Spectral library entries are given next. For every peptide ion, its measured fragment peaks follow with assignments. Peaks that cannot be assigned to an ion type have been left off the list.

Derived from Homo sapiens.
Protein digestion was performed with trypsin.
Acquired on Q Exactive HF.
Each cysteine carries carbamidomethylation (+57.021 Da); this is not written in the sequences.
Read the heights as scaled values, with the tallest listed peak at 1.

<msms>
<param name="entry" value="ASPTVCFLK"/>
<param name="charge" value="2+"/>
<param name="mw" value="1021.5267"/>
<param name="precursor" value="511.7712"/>
<peaks>
<peak mass="72.081" RelativeIntensity="0.284" assignment="immonium V"/>
<peak mass="84.081" RelativeIntensity="0.327" assignment="immonium K-NH3"/>
<peak mass="86.097" RelativeIntensity="1.000" assignment="immonium L/I"/>
<peak mass="120.081" RelativeIntensity="0.997" assignment="immonium F"/>
<peak mass="129.102" RelativeIntensity="0.385" assignment="y1-H2O"/>
<peak mass="130.086" RelativeIntensity="0.130" assignment="y1-NH3"/>
<peak mass="131.081" RelativeIntensity="0.291" assignment="a2"/>
<peak mass="147.112" RelativeIntensity="0.352" assignment="y1"/>
<peak mass="159.076" RelativeIntensity="0.370" assignment="b2"/>
<peak mass="171.112" RelativeIntensity="0.243" assignment="int. PT-CO"/>
<peak mass="199.107" RelativeIntensity="0.136" assignment="int. PT"/>
<peak mass="432.736" RelativeIntensity="0.529" assignment="y7++"/>
<peak mass="567.298" RelativeIntensity="0.226" assignment="y4"/>
<peak mass="666.361" RelativeIntensity="0.471" assignment="y5"/>
<peak mass="767.420" RelativeIntensity="0.530" assignment="y6"/>
<peak mass="864.460" RelativeIntensity="0.286" assignment="y7"/>
</peaks>
</msms>
Chance of being right: 99%

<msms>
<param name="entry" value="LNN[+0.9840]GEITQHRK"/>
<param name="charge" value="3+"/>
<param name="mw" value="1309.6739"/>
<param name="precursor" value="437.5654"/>
<peaks>
<peak mass="110.072" RelativeIntensity="0.106" assignment="immonium H"/>
<peak mass="129.102" RelativeIntensity="1.000" assignment="y1-H2O"/>
<peak mass="147.113" RelativeIntensity="0.286" assignment="y1"/>
<peak mass="211.108" RelativeIntensity="0.284" assignment="b2-NH3"/>
<peak mass="228.134" RelativeIntensity="0.128" assignment="b2"/>
<peak mass="302.097" RelativeIntensity="0.101" assignment="int. N[+0.9840]GE"/>
<peak mass="303.213" RelativeIntensity="0.128" assignment="y2"/>
<peak mass="440.273" RelativeIntensity="0.291" assignment="y3"/>
<peak mass="484.766" RelativeIntensity="0.385" assignment="y8++"/>
<peak mass="542.282" RelativeIntensity="0.368" assignment="y9++"/>
<peak mass="568.333" RelativeIntensity="0.257" assignment="y4"/>
<peak mass="590.788" RelativeIntensity="0.415" assignment="y10-NH3++"/>
<peak mass="599.299" RelativeIntensity="0.462" assignment="y10++"/>
<peak mass="669.381" RelativeIntensity="0.763" assignment="y5"/>
<peak mass="782.460" RelativeIntensity="0.402" assignment="y6"/>
</peaks>
</msms>
Chance of being right: 99%